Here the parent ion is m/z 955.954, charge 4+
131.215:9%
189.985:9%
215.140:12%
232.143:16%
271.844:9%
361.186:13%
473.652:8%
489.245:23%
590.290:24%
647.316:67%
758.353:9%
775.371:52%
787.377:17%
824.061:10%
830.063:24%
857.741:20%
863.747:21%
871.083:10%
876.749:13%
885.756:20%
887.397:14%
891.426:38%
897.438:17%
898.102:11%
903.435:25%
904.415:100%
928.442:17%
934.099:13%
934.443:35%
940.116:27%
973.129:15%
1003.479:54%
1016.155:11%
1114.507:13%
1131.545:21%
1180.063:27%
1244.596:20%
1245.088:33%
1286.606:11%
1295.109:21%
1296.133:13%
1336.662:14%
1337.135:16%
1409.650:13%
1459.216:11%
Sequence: ELGGNGRKEAGQAQM(ox)NKGAGTSAEETTQVEQGTGAEGR (confidence 90%)
Modifications: oxidation on M15; Chemical formula: C150H250N52O63S; Matched intensity: 72%; Source protein: Uncharacterized protein (DEACI_1926, A0A8S0WFQ9); Residues: 119-156; Observed mass: 3819.787 Da
Peak identities: 215.140 (a(2)); 232.143 (y(2)); 361.186 (y(3)); 489.245 (y(5)); 590.290 (y(6)); 647.316 (y(7)); 758.353 (y(8)-NH3); 775.371 (y(8)); 787.377 (y(15)-H2O(2+)); 830.063 (b(25)(3+)); 863.747 (b(26)(3+)); 887.397 (y(9)-NH3); 897.438 (b(27)(3+)); 904.415 (y(9)); 940.116 (b(28)(3+)); 973.129 (b(29)(3+)); 1003.479 (y(10)); 1016.155 (b(30)(3+)); 1114.507 (y(11)-NH3); 1131.545 (y(11)); 1180.063 (b(24)(2+)); 1244.596 (b(25)(2+)); 1245.088 (b(25)(2+) iso1); 1286.606 (b(26)-NH3(2+)); 1295.109 (b(26)(2+)); 1337.135 (b(27)-NH3(2+)); 1409.650 (b(28)(2+)); 1459.216 (b(29)(2+))

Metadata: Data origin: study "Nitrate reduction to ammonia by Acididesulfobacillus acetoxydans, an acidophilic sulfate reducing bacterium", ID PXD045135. The specimen is from Acididesulfobacillus acetoxydans. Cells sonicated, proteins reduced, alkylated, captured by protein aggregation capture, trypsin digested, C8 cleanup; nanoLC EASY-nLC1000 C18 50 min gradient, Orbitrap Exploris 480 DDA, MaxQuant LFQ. The sample: strain: DSM 29876; material: cells; medium: anoxic basal medium with glycerol and yeast extract; time: mid-exponential phase; treatment: sulfate as electron acceptor (20 mM sulfate). Digestion protease: trypsin. Spectra from Orbitrap Exploris 480, fragmentation method HCD.